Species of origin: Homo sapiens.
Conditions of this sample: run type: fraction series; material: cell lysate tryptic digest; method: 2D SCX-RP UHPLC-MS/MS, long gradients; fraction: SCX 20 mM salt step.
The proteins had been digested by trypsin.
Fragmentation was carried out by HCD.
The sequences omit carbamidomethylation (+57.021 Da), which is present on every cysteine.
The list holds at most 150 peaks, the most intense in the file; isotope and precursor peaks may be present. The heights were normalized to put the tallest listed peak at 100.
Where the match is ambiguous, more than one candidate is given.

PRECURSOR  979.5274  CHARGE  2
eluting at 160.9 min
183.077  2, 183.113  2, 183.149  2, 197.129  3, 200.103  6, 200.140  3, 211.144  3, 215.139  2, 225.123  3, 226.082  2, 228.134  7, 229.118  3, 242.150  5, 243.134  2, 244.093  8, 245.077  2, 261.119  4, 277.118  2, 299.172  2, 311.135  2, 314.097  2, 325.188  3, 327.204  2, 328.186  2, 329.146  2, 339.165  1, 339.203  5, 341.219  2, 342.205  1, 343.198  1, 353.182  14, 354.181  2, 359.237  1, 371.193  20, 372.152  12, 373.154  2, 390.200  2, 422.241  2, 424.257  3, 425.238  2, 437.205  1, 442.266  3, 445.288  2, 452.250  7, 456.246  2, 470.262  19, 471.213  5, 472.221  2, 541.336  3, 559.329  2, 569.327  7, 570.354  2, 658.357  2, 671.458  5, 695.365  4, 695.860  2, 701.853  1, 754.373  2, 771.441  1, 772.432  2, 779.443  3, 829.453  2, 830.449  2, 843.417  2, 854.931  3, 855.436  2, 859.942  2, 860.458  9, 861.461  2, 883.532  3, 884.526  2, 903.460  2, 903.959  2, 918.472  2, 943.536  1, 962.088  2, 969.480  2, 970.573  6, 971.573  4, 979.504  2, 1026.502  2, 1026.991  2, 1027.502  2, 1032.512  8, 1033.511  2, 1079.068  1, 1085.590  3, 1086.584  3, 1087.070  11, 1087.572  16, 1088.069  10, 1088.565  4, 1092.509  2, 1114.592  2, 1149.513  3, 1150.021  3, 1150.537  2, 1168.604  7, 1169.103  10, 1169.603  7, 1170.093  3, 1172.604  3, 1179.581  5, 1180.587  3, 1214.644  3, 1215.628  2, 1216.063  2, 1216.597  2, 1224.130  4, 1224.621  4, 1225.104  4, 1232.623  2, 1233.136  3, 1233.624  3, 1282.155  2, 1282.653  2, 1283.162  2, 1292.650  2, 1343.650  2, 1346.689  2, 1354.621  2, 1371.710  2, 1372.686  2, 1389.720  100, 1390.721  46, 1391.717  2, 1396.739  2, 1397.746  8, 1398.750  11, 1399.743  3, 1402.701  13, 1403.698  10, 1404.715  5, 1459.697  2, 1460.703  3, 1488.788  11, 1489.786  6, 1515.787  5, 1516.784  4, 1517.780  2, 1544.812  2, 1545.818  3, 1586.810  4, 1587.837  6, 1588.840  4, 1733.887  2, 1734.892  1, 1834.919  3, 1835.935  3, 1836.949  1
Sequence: Q(deam)LQVVPLFGDMQIELAR
Probability: 95%
Close rivals: none close
Chemical formula: C88H144N22O26S
Theoretical neutral mass: 1957.0343 Da
Error: +3.0 ppm
Bond coverage: 9 of 16
Residues whose order the peaks leave open: Q1-L2, G9-D10, M11-E14, L15-R17
Assignments: 183.149 [int. PL-CO]; 197.129 [int. VP]; 200.140 [int. QV-CO]; 211.144 [int. PL]; 215.139 [a2]; 225.123 [b2-H2O]; 228.134 [int. QV]; 242.150 [int. LQ]; 243.134 [b2]; 327.204 [int. QVV]; 341.219 [int. LQV]; 343.198 [a3]; 353.182 [b3-H2O]; 359.237 [y3]; 371.193 [b3]; 424.257 [int. QVVP]; 442.266 [a4]; 452.250 [b4-H2O]; 470.262 [b4]; 541.336 [a5]; 569.327 [b5]; 695.365 [y12++]; 860.458 [y7]; 861.461 [y7 iso1]; 1032.512 [y9]; 1033.511 [y9 iso1]; 1179.581 [y10]; 1180.587 [y10 iso1]; 1292.650 [y11]; 1371.710 [y12-H2O]; 1372.686 [y12-NH3]; 1389.720 [y12]; 1390.721 [y12 iso1]; 1391.717 [y12 iso2]; 1488.788 [y13]; 1489.786 [y13 iso1]; 1587.837 [y14]; 1588.840 [y14 iso1]